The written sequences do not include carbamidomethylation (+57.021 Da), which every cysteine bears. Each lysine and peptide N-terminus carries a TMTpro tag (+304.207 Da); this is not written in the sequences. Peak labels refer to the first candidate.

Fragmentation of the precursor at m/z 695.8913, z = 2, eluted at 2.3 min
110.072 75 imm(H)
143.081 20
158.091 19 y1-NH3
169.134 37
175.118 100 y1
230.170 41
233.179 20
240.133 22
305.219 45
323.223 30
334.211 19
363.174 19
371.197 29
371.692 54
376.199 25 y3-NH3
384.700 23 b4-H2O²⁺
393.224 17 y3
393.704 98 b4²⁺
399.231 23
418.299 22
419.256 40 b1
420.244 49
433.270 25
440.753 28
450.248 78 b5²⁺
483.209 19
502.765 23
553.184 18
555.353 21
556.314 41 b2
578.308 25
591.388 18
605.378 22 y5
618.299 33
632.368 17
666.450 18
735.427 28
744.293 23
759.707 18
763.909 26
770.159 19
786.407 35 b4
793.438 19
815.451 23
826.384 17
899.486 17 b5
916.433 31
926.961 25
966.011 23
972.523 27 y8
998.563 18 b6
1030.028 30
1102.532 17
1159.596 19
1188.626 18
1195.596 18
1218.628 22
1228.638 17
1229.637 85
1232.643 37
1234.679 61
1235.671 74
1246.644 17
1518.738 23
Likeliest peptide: NHTEIVFAR 0.98
Modifications: only the fixed ones
Backbone bonds with an ion: 6 of 8
Neutral mass: 1389.768 Da
Order taken from the database: T3-E4, F7-A8

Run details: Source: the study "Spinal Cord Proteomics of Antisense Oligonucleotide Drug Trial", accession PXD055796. Species: Homo sapiens. Experimental condition: run type: fraction series; material: spinal cord tissue; extract: high-pH reversed-phase peptide fraction; fraction: 87. Digested with trypsin. Setup: Orbitrap Astral, HCD.